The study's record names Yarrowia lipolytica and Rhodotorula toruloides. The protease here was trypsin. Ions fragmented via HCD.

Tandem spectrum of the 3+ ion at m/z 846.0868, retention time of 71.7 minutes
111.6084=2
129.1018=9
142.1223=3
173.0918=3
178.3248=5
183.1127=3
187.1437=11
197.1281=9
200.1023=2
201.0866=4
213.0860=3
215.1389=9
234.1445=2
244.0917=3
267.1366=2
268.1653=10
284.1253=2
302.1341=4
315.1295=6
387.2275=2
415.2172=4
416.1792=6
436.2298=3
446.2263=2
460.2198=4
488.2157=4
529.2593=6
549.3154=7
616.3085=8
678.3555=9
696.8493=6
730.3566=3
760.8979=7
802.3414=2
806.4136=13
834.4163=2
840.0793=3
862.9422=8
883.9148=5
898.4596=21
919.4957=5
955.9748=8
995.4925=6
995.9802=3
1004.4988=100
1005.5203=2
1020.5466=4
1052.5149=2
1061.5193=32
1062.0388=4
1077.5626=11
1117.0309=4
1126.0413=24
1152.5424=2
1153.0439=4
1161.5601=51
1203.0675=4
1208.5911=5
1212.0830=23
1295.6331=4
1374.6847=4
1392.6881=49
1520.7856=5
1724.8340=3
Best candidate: ITAENPDAGFKPSMGTLQELNFR
Certainty: 99%
Modifications: none; Molecular formula: C111H174N30O36S; Monoisotopic mass: 2535.2428 Da; Matched intensity: 89%; Bonds covered: 18 of 22; Stretches of unproven order: G9-F10, S13-M14, N21-R23
Annotated peaks:
internal TA 173.0918
a2 187.1437
b2-18 197.1281
internal AE 201.0866
internal PD 213.0860
b2 215.1389
internal EN 244.0917
b3-18 268.1653
internal PDA 284.1253
internal TAE 302.1341
internal AEN 315.1295
b4 415.2172
internal TAEN 416.1792
y3 436.2298
internal PDAGF 488.2157
b5 529.2593
y4 549.3154
internal PDAGFK 616.3085
y5 678.3555
y12^2 696.8493
y13^2 760.8979
y6 806.4136
p-18^3 840.0793
y15^2 862.9422
y16^2 898.4596
y7 919.4957
y17^2 955.9748
y18-18^2 995.4925
y18-17^2 995.9802
y18^2 1004.4988
y8 1020.5466
y19-18^2 1052.5149
y19^2 1061.5193
y9 1077.5626
y20-18^2 1117.0309
y20^2 1126.0413
y21-17^2 1153.0439
y21^2 1161.5601
y22-18^2 1203.0675
y22^2 1212.0830
y11 1295.6331
y12-18 1374.6847
y12 1392.6881
y13 1520.7856